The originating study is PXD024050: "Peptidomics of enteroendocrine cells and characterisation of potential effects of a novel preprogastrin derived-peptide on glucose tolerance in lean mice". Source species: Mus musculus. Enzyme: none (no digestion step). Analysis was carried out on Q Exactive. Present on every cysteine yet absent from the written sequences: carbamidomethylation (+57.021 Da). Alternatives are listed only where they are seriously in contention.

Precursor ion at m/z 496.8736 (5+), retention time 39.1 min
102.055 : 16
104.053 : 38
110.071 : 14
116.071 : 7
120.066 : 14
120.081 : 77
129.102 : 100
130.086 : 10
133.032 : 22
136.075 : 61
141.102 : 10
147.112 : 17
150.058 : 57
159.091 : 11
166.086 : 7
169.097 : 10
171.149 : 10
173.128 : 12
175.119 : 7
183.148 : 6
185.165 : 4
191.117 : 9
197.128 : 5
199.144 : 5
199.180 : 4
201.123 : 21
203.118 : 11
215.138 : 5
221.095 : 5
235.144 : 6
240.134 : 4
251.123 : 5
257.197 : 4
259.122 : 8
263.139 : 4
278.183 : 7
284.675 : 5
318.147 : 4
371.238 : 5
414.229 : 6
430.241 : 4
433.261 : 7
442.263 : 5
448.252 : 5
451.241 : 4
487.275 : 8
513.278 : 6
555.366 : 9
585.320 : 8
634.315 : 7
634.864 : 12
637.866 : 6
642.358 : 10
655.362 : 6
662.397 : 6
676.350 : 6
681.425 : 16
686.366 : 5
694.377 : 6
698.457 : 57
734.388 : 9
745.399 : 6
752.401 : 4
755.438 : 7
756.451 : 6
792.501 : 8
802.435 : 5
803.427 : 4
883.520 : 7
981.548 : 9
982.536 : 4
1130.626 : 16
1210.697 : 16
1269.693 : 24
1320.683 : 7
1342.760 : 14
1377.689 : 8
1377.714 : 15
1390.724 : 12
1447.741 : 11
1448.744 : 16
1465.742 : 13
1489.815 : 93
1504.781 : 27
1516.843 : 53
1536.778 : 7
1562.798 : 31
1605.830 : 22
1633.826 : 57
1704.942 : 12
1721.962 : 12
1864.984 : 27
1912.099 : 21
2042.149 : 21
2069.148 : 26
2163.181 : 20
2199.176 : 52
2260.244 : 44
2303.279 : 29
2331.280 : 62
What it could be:
1) KKKVVDPFSKKDWYDVKAPAM [0.90]
Formula: C116H182N28O30S
Theoretical neutral mass: 2479.3297 Da
Precursor mass error: +0.8 ppm
Share of listed intensity explained: 39%
Cleavages seen: 7 of 20
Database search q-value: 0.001
Observed mass: 2479.332 Da
Order not fixed by the main ion series: K3-D6, P7-D15, K17-A18
Fragment ions:
m/z 104.053: Imm-M
m/z 120.081: Imm-F
m/z 129.102: b_2++
m/z 136.075: Imm-Y
m/z 150.058: y_1
m/z 159.091: Imm-W
m/z 221.095: y_2
m/z 240.134: internal APA
m/z 257.197: b_2
m/z 318.147: y_3
m/z 442.263: internal KVVD
m/z 655.362: b_16+++
m/z 681.425: b_6-NH3
m/z 698.457: b_6
m/z 982.536: b_16++
m/z 1130.626: b_19++
m/z 1864.984: b_15
m/z 2163.181: b_18
m/z 2260.244: b_19
m/z 2303.279: a_20
m/z 2331.280: b_20